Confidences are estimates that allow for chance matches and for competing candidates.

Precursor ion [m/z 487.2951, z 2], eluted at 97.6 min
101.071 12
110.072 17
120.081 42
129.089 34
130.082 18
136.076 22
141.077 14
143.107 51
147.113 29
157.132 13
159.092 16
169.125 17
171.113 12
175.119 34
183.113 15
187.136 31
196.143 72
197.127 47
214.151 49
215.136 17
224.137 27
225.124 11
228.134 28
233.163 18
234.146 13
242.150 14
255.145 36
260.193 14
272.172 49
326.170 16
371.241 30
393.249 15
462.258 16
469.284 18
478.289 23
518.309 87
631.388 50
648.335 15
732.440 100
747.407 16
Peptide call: QLTLFVPR (99%)
Modifications: none
Backbone bonds with an ion: 6 of 7
Protein match: Beta-galactosidase (GLB1, A0A8V0Z0Z6)
Position in protein: 584-591
Matched peaks: y6 = 732.44, y4 = 518.31, y5 = 631.39, y2 = 272.17, internal-VP = 197.13, immonium F = 120.08, y2-NH3 = 255.15, y1 = 175.12, y3 = 371.24, b2-H2O = 224.14, prec-H2O 2+ = 478.29, b3-NH3 = 326.17, b2 = 242.15, a1 = 101.07, b2-NH3 = 225.12

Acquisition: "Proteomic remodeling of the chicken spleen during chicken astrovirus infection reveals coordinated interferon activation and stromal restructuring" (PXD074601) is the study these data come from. The sample originates from Gallus gallus. Experimental condition: strain: specific-pathogen-free White Leghorn; material: spleen; time: 4 days post-infection. Digestion enzyme: trypsin. The instrument was Q Exactive.